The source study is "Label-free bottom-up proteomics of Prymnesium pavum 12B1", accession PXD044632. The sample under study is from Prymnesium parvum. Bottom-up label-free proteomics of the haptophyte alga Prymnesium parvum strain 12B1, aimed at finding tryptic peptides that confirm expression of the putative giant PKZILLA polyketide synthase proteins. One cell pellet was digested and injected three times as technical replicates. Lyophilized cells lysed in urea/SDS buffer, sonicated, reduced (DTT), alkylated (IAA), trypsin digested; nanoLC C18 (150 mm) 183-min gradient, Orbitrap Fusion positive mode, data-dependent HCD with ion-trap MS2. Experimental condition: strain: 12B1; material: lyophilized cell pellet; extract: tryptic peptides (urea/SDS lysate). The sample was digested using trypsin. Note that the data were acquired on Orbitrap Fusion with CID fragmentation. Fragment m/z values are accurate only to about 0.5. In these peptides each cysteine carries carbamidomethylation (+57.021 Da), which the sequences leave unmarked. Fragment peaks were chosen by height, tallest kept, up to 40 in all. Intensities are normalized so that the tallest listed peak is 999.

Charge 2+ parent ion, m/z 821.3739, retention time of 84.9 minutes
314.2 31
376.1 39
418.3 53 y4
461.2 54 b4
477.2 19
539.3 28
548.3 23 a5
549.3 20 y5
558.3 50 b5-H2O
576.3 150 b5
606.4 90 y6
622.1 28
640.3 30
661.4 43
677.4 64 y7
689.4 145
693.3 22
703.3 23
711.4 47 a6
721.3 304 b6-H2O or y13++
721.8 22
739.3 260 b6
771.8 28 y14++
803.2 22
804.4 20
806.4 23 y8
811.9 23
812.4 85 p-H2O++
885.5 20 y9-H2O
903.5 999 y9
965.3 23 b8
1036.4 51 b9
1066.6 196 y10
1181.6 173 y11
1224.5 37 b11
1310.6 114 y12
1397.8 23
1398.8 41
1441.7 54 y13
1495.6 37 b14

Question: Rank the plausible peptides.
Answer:
  VTMEDYPEAGMSALK (prob. 99%)

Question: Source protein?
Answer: START domain-containing protein (AB1Y20_020435, A0AB34JXC6), residues 83 to 97.

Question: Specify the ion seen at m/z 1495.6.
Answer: m/z 1495.6 is identified as b14, representing the first 14 residues (VTMEDYPEAGMSAL), charge 1+.